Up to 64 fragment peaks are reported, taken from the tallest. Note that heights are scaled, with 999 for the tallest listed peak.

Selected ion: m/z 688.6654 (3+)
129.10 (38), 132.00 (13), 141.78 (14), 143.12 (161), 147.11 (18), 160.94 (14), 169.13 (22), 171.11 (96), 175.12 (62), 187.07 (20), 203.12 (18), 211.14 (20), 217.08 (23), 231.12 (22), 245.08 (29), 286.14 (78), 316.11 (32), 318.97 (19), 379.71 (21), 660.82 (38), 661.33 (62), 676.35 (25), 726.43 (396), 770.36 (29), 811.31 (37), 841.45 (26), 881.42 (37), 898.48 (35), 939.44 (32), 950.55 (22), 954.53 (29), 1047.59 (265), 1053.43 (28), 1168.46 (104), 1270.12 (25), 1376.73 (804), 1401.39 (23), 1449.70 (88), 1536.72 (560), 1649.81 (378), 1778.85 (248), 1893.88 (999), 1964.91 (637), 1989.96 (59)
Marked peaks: {"y1+ +R": 175.12, "y6+": 726.43, "y7+ +D": 841.45, "y10++ +C[+57.0215]YR": 660.82, "y11+ +E": 1449.70, "y12+ +S": 1536.72, "y13+ +L": 1649.81, "y14+ +E": 1778.85, "y15+ +D": 1893.88, "y16+ +A": 1964.91, "b2+ +VA": 171.11, "b3+ +D": 286.14, "y14-NH3++": 881.42, "a2+": 143.12, "internal AD": 187.07, "internal SE": 217.08, "internal DE": 245.08, "internal ADE": 316.11}
Sequence: VADELSEC[+57.0215]YRDPNLLNR (99%)
Mods: carbamidomethylation on C8 | Elemental formula: C86H138N26O31S | Theoretical neutral mass: 2062.9742 Da | Precursor error: +0.1 ppm | Bonds covered: 10 of 16 | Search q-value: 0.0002 | Residues whose order the peaks leave open: C8-R10, P12-N16

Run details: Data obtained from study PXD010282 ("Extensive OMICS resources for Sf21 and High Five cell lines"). Organisms in this study: Spodoptera frugiperda and Trichoplusia ni. Recorded for this sample: strain: High Five; material: cells; extract: tryptic peptides, high pH reversed-phase prefractionated; method: MaxQuant Andromeda peak list, HCD FTMS. Protease for the digest: trypsin. Charge deconvolution was applied to those fragments whose charge was readable.